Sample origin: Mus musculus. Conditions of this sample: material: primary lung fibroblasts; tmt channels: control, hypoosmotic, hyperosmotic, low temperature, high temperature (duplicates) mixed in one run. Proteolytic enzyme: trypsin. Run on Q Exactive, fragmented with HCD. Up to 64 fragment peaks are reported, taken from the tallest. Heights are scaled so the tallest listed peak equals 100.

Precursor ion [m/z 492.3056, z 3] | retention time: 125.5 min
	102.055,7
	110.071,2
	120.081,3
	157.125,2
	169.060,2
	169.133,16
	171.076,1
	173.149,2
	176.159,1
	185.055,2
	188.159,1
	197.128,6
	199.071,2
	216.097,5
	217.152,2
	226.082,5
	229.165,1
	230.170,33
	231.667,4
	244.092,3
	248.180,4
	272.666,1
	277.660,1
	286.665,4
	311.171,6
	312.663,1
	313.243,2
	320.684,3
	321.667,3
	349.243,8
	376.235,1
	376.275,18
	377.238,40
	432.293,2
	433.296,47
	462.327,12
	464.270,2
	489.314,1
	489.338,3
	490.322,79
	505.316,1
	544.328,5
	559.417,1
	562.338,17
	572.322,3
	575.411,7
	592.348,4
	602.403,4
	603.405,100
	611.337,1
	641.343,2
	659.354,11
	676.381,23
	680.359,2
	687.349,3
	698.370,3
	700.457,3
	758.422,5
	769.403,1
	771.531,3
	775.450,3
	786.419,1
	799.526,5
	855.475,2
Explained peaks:
376.275 y(1)+
433.296 y(2)+
217.152 y(2)++
562.338 y(3)+
676.381 y(4)+
775.450 y(5)+
377.238 b(1)+
490.322 b(2)+
603.405 b(3)+
700.457 b(4)+
799.526 b(5)+
544.328 y(3)-H2O+
272.666 y(3)-H2O++
659.354 y(4)-NH3+
758.422 y(5)-NH3+
855.475 y(6)-NH3+
349.243 a(1)+
462.327 a(2)+
575.411 a(3)+
771.531 a(5)+
169.133 int(PV-CO)
197.128 int(PV)
216.097 int(NE-CO)
226.082 int(NE-H2O)
244.092 int(NE)
311.171 int(PVN)
102.055 E immonium
120.081 F immonium
230.170 cleaved tag
Peptide call: (+229.16)-FILPVNEGK(+229.16)
Confidence: 99%
Also possible: nothing close
Chemical formula: C64[13C]8H117N13[15N]2O17
Calculated monoisotopic mass: 1473.8961 Da
Precursor mass error: -0.8 ppm
Intensity explained: 86%
Bond coverage: 8 of 8
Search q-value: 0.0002
Source protein: Ribosome maturation protein SBDS (Sbds, P70122)
Organism: Mus musculus
Measured neutral mass: 1473.895 Da